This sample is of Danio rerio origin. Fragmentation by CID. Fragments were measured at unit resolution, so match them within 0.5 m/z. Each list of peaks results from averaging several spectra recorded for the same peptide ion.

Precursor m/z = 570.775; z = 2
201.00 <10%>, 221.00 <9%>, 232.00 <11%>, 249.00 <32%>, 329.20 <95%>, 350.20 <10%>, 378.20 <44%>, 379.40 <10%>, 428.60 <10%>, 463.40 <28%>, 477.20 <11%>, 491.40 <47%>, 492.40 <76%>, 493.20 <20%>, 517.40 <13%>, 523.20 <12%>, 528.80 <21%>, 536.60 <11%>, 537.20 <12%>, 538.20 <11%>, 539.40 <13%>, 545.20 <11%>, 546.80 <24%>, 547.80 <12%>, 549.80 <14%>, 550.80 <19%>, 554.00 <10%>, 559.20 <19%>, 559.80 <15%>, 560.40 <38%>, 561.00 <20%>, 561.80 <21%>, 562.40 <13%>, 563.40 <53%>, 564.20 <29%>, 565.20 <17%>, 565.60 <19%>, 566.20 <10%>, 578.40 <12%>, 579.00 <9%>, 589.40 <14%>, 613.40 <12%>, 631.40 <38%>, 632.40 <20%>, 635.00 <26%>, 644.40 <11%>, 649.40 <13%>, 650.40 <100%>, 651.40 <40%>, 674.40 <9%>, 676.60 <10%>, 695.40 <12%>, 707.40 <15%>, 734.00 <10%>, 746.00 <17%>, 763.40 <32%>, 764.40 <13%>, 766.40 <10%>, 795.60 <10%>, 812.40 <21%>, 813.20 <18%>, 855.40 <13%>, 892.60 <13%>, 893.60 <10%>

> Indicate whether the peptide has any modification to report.
Yes, the peptide bears cyclisation to pyroglutamate on Q1.

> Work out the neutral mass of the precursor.
Using (m/z − 1.00728) × 2, the mass is 1139.535 Da.

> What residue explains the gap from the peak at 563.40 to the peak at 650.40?
The gap amounts to 87.00; the matching residue is serine (S) at residue mass 87.03.

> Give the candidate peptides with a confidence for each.
Q[Gln->pyro-Glu]HEISAYPGR (99%)

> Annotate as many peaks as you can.
y3 at 329.20, y4 at 492.40, y5 at 563.40, y6 at 650.40, y7 at 763.40, y8 at 892.60, b2 at 249.00, b3 at 378.20, b4 at 491.40, b5 at 578.40, b6 at 649.40, b7 at 812.40, b6-H2O at 631.40, a3 at 350.20, y2 or b2-NH3 at 232.00, precursor-H2O++ at 561.80, b3 M+1 at 379.40, y4 M+1 at 493.20, b6-H2O M+1 at 632.40, y6 M+1 at 651.40, y7 M+1 at 764.40, y8 M+1 at 893.60

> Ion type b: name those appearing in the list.
b2, b3, b4, b5, b6 and b7.

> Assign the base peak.
m/z 650.40 is y6: the last 6 residues (SAYPGR), charge 1+.